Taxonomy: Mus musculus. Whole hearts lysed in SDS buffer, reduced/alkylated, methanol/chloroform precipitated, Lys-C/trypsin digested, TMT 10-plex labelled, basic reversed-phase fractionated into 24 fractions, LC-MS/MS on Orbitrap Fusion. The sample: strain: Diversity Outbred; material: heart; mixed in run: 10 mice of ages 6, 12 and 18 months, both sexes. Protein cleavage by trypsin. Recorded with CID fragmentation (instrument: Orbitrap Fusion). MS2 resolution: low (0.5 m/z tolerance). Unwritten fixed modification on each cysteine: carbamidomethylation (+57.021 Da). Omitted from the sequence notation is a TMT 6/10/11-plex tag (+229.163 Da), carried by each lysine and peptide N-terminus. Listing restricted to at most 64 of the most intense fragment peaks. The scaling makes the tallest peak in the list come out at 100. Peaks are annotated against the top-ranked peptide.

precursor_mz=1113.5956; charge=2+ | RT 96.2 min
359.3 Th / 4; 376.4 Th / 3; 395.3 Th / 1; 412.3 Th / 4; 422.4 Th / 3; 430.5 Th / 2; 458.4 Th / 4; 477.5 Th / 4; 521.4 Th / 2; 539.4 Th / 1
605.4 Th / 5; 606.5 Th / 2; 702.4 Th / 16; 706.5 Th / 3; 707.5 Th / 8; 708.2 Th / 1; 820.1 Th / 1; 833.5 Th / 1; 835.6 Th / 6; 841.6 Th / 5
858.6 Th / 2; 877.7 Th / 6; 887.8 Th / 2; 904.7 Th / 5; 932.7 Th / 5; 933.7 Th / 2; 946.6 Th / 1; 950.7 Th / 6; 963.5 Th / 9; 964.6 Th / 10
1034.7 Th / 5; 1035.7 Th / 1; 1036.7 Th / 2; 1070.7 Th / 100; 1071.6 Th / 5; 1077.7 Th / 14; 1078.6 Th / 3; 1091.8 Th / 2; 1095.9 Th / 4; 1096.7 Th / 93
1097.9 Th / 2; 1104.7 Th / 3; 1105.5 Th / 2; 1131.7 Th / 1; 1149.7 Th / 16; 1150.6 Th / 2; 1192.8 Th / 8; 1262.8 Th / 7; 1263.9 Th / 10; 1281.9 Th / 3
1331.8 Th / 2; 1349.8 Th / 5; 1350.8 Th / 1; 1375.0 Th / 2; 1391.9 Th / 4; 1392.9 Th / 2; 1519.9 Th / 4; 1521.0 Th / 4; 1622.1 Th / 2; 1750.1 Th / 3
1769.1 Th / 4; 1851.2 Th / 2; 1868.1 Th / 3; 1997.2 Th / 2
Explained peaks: y(1) 376.4; y(2) 477.5; y(3) 606.5; y(4) 707.5; y(6) 877.7; y(7) 964.6; y(8) 1077.7; y(9) 1192.8; y(10) 1263.9; y(11) 1391.9; y(12) 1521.0; y(13) 1622.1; y(14) 1769.1; y(15) 1868.1; b(2) 458.4; b(3) 605.4; b(4) 706.5; b(5) 835.6; b(6) 963.5; b(7) 1034.7; b(8) 1149.7; b(9) 1262.8; b(10) 1349.8; b(12) 1519.9; b(14) 1750.1; b(8)-H2O 1131.7; b(10)-H2O 1331.8; a(2) 430.5; p-H2O++ 1104.7; b(7) 13C 1035.7; y(8) 13C 1078.6; b(8) 13C 1150.6; b(10) 13C 1350.8; y(11) 13C 1392.9
ID: EVFTEQADLSGITETK
Match confidence: 99%
Modified residues: only the fixed ones; Formula: C92[13C]8H162N20[15N]2O34; Monoisotopic mass: 2225.1833 Da; Matched intensity: 37%; Bonds covered: 14 of 15; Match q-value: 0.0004; Protein: Serine protease inhibitor A3K (Serpina3k, P07759); Location: 335-350; Measured neutral mass: 2225.177 Da; Order not fixed by the main ion series: G11-I12